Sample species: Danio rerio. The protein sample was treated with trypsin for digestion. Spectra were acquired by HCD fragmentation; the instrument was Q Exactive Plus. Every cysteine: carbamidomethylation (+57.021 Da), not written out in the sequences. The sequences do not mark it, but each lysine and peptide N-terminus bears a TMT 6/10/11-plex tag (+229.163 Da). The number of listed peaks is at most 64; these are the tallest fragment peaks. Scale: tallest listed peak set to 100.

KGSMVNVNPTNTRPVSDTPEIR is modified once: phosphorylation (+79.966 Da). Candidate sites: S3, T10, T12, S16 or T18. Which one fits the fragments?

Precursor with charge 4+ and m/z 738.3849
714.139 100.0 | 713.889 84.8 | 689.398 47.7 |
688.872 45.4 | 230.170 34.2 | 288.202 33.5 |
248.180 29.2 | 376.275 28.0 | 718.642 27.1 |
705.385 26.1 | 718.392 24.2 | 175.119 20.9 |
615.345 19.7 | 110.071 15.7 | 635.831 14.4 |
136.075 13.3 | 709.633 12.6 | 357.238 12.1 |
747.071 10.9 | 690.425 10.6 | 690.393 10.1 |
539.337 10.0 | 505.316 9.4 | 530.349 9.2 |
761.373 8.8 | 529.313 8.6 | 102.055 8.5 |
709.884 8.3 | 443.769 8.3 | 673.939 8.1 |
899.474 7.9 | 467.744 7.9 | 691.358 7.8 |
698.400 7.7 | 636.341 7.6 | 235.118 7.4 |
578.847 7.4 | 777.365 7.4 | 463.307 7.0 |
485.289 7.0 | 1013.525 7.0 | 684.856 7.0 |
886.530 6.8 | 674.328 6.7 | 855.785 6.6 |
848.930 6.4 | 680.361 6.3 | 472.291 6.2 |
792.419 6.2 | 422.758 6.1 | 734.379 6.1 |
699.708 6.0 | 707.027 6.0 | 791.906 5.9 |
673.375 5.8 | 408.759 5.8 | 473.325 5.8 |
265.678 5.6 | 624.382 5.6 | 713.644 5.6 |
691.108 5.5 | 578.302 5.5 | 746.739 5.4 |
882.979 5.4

Placement on S3 fits b8^2 at 684.856, y14^2 at 791.906 and y15^2 at 848.930; placement on T10 does not. Agreement with b8^2 at 684.856, y14^2 at 791.906 and y15^2 at 848.930 is found for S3 but not for T12. On the basis of b8^2 at 684.856, y15^2 at 848.930 and y9 at 1013.525, the site that fits is S3, not S16. The modified residue is S3: KGS[+79.9663]MVNVNPTNTRPVSDTPEIR.

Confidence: 99%
Fragment assignments:
102.06,immonium E
175.12,y1
230.17,cleaved tag
288.20,y2
357.24,b3-H3PO4^2
422.76,b4-H3PO4^2
472.29,b5-H3PO4^2
529.31,b6-H3PO4^2
578.30,b6^2
578.85,b7-H3PO4^2
615.35,y5
684.86,b8^2
713.89,prec-H3PO4^4
714.14,prec-H3PO4^4 isotope
734.38,y13-H2O^2
791.91,y14^2
848.93,y15^2
1013.53,y9